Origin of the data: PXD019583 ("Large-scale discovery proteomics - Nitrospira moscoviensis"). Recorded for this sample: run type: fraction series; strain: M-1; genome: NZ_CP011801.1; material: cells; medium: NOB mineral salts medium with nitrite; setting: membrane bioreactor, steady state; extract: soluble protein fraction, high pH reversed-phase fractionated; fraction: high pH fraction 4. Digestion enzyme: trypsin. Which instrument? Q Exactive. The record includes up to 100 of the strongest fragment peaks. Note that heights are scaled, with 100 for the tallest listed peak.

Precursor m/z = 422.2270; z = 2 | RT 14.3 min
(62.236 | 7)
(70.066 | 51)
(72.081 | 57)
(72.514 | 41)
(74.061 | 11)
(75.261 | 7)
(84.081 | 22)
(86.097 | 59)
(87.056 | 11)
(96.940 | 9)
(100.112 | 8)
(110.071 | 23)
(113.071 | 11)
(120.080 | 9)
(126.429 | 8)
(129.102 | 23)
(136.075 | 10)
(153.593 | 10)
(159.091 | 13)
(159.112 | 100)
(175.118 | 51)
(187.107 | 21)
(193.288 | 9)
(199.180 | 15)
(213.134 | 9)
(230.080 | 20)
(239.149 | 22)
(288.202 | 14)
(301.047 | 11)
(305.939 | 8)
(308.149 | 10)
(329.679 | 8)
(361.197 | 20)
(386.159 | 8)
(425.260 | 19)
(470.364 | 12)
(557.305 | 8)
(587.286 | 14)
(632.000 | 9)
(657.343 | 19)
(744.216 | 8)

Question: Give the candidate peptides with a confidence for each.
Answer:
1. SVTMHLR, confident, 98%

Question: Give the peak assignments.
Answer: 175.118: y1 | 288.202: y2 | 425.260: y3 | 657.343: y5 | 187.107: b2 | 159.112: a2 | 72.081: immonium V | 74.061: immonium T | 86.097: immonium L/I | 110.071: immonium H

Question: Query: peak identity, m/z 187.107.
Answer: The ion b2 gives the peak at m/z 187.107; it corresponds to the first 2 residues (SV), charge 1+.